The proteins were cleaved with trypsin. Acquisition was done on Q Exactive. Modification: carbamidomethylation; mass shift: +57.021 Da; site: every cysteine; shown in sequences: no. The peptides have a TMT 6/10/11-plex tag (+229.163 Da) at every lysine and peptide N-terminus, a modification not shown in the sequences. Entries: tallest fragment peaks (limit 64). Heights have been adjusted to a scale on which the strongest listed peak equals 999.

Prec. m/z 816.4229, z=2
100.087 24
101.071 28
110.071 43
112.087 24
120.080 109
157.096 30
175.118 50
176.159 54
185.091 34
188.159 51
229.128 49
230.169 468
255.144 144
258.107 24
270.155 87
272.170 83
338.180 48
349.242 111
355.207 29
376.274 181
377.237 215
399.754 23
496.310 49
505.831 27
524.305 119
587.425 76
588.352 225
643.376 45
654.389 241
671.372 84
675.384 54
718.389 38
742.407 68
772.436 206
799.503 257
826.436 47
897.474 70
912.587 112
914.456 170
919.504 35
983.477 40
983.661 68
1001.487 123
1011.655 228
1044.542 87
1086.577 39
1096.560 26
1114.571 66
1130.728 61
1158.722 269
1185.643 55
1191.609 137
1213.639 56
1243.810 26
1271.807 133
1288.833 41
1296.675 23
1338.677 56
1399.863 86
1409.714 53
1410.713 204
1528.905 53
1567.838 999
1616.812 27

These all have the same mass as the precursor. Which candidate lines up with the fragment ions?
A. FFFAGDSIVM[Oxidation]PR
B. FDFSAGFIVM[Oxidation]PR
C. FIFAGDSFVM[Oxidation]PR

A fits best.

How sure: 0.99
Fragment matches:
y1 175.118
y2 272.170
y6 718.389
b1 377.237
b2 524.305
b3 671.372
b4 742.407
b6 914.456
b7 1001.487
b8 1114.571
b9 1213.639
y2-NH3 255.144
y3-CH4SO 355.207
y6-CH4SO 654.389
y8-CH4SO 826.436
y9-CH4SO 897.474
y10-CH4SO 1044.542
y11-CH4SO 1191.609
b7-H2O 983.477
b8-H2O 1096.560
b10-CH4SO 1296.675
a1 349.242
a2 496.310
a3 643.376
a8 1086.577
a9 1185.643
imm(R-NH3) 112.087
imm(F) 120.080
whole tag 230.169